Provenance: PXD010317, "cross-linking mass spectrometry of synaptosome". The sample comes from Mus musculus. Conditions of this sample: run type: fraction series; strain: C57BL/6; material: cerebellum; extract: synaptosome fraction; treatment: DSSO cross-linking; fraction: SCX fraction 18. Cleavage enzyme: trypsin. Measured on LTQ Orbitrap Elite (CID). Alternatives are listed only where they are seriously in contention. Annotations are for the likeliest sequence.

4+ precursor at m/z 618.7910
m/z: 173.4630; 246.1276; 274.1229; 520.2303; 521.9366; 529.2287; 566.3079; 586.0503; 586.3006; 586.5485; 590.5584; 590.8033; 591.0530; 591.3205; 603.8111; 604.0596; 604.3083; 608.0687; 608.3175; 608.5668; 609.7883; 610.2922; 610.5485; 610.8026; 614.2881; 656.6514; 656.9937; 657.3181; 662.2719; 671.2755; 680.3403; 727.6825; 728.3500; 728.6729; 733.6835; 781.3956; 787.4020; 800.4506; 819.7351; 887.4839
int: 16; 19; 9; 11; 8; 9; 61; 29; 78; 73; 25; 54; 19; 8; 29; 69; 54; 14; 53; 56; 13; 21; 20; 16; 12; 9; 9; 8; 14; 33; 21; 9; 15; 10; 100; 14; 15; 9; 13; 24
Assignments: 800.4506 -> y7, 887.4839 -> y8 +S, 566.3079 -> y10^2 +PF, 521.9366 -> y14^3, 680.3403 -> y19^3, 733.6835 -> y20^3 +C(+57.02), 274.1229 -> b2 +C(+57.02)L, 671.2755 -> b12^2, 529.2287 -> b14^3 +PF, 662.2719 -> b12-H2O^2, 246.1276 -> a2, 614.2881 -> precursor-H2O^4
Proposed peptides:
* C(+57.02)LC(+57.02)AAFADHTGHPFSPNTLLDK	0.90
PTMs: carbamidomethylation on C1 and carbamidomethylation on C3
Formula: C108H162N30O33S2
Monoisotopic mass: 2471.1362 Da
Mass error: -0.5 ppm
Matched intensity: 29%
Bonds covered: 6 of 21
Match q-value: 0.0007
Source protein: Cytochrome P450 (Cyp2d22, Q9JKY7)
Residues: 162-183
Residues whose order the peaks leave open: C1-L2, A4-D8, H9-H12, P13-F14, P16-K22